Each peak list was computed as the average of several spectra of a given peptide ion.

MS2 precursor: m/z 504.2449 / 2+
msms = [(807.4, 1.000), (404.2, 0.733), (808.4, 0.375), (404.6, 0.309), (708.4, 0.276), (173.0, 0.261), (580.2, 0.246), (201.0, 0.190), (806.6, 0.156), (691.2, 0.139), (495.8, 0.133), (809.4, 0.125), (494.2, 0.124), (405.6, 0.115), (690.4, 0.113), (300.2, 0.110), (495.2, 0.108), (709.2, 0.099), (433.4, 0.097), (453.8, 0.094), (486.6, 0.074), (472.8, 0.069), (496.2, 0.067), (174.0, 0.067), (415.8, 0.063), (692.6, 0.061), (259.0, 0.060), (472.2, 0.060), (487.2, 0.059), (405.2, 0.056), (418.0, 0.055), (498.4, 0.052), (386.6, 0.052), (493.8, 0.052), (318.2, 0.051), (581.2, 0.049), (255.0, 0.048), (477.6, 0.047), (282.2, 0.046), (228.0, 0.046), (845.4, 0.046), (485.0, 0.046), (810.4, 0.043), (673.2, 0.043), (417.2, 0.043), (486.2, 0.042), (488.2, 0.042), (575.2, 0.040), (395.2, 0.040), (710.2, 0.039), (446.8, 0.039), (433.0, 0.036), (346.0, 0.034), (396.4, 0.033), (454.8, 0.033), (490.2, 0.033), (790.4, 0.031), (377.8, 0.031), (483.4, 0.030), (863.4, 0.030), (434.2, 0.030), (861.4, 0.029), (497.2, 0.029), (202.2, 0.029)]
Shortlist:
1) TVVQM(ox)DGNK: very high, 99%
Formula: C40H70N12O16S
Calculated mass: 1006.4753 Da
Matched intensity: 57%
Bonds covered: 7 of 8
Fragment annotation: 807.4 is y7; 404.2 is y7^2+; 808.4 is y7 isotope; 708.4 is y6; 173.0 is a2; 580.2 is y5; 201.0 is b2; 691.2 is y6-NH3; 690.4 is b6; 300.2 is b3; 433.4 is y4; 453.8 is y8^2+; 318.2 is y3; 581.2 is y5 isotope; 282.2 is b3-H2O; 575.2 is b5; 790.4 is y7-NH3; 434.2 is y4 isotope; 861.4 is b8

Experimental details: The analysed material came from Danio rerio. The fragments were produced by CID. Low-resolution MS/MS; allow 0.5 m/z on fragment masses.